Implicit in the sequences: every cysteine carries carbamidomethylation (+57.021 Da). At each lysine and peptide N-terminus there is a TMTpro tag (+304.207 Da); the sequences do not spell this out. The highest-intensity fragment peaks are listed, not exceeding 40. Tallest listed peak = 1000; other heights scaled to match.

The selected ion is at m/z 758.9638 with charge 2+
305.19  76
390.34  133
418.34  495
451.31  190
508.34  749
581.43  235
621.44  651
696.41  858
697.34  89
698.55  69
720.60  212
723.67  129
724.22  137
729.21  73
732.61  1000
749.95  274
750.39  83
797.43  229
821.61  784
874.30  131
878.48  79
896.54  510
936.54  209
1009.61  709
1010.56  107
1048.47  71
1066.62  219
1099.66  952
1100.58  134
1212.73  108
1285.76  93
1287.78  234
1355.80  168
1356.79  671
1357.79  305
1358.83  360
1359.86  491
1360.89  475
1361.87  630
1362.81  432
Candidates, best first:
- IYDTVLGK | 99%
Mods: only the fixed ones
Chemical formula: C58[13C]14H119N11[15N]4O19
Theoretical neutral mass: 1515.9158 Da
Mass error: -1.8 ppm
Explained intensity: 58%
Cleavages seen: 7 of 7
Protein match: KanY protein (KY5_6795, A0A291QK33)
Location: 133-140
Organism: Streptomyces formicae
Peak identities:
305.19  76 (n/a)
390.34  133 (a1)
418.34  495 (b1)
451.31  190 (y1)
508.34  749 (y2)
581.43  235 (b2)
621.44  651 (y3)
696.41  858 (b3)
697.34  89 (b3 isotope)
698.55  69 (n/a)
720.60  212 (y4)
723.67  129 (n/a)
724.22  137 (n/a)
729.21  73 (n/a)
732.61  1000 (n/a)
749.95  274 (precursor-H2O^2)
750.39  83 (n/a)
797.43  229 (b4)
821.61  784 (y5)
874.30  131 (n/a)
878.48  79 (b5-H2O)
896.54  510 (b5)
936.54  209 (y6)
1009.61  709 (b6)
1010.56  107 (b6 isotope)
1048.47  71 (b7-H2O)
1066.62  219 (b7)
1099.66  952 (y7)
1100.58  134 (y7 isotope)
1212.73  108 (n/a)
1285.76  93 (n/a)
1287.78  234 (n/a)
1355.80  168 (n/a)
1356.79  671 (n/a)
1357.79  305 (n/a)
1358.83  360 (n/a)
1359.86  491 (n/a)
1360.89  475 (n/a)
1361.87  630 (n/a)
1362.81  432 (n/a)

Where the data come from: Sample organism: Streptomyces formicae. Experimental condition: material: whole-cell biomass; medium: SFM agar; time: 5 days growth. The proteins had been digested by trypsin. Fragmentation was carried out by CID, with Orbitrap Eclipse as the instrument. Fragment masses are of low resolution, good to about 0.5 m/z.